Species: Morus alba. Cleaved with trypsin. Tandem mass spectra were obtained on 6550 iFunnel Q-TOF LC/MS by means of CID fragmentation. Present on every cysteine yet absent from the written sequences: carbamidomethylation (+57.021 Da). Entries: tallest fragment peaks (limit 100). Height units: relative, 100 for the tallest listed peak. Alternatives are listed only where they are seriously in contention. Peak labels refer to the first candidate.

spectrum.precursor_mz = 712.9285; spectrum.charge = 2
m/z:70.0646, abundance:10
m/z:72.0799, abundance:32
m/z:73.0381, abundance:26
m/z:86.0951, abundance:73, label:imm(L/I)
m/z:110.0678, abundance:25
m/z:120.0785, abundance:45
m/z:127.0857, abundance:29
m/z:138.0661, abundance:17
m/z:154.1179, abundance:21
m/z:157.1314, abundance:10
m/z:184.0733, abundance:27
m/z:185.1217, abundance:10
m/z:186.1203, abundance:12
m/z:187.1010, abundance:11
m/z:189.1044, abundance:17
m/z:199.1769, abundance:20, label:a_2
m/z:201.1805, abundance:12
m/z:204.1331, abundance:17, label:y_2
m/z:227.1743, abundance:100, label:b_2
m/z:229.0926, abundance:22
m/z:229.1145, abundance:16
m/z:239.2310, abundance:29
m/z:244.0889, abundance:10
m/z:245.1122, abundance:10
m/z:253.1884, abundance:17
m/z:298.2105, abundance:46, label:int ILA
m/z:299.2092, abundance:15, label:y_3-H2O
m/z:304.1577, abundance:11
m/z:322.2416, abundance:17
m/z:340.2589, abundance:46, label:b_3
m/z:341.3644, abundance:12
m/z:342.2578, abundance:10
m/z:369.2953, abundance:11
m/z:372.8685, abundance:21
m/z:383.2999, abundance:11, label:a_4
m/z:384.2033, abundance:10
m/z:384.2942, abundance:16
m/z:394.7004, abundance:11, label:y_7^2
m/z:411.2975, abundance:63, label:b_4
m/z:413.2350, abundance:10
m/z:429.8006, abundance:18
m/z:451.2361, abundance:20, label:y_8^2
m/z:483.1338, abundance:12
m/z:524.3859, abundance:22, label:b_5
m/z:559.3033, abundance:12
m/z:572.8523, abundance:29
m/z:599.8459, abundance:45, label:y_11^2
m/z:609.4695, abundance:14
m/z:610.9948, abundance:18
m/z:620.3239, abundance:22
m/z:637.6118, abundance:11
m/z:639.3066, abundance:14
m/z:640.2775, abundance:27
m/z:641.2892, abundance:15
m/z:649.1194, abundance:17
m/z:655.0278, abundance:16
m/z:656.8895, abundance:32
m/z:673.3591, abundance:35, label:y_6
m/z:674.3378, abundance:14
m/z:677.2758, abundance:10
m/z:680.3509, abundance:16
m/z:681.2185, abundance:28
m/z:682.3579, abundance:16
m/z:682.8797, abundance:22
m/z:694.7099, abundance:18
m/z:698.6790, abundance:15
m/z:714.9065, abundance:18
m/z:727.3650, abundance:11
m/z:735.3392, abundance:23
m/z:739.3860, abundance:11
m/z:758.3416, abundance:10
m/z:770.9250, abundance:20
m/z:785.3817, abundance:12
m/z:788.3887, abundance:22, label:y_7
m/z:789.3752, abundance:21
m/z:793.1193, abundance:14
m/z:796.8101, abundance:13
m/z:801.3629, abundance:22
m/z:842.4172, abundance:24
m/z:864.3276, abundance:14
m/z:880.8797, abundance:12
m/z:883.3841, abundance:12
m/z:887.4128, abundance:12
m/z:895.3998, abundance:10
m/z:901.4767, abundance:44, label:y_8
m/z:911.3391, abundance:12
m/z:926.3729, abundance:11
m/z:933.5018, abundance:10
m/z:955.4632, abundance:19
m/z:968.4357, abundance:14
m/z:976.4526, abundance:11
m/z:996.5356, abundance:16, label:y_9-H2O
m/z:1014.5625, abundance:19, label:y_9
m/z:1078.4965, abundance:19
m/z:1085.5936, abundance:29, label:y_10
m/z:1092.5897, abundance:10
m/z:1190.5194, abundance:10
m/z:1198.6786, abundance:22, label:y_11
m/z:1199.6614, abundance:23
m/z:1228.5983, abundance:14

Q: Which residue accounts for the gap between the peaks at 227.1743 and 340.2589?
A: Here the gap is 113.0846, a match for leucine or isoleucine (L/I) with its residue mass of 113.0841.

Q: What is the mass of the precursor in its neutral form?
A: It is 1423.842 Da, since (m/z − 1.00728) × 2 gives that value.

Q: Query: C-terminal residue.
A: Lysine, symbol K.

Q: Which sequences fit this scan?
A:
- LILAILDNQNLGK	99%

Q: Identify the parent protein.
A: SS18 N-terminal domain-containing protein (L484_023442, W9S2C4, Morus notabilis), residues 34 to 46.

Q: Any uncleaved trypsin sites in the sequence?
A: Missed sites: 0.

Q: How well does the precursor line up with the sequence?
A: Referenced to the computed m/z of 712.9272, the error is +1.8 ppm.

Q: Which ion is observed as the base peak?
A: The ion observed at m/z 227.1743 is b_2. It represents the first 2 residues (LI), charge 1+.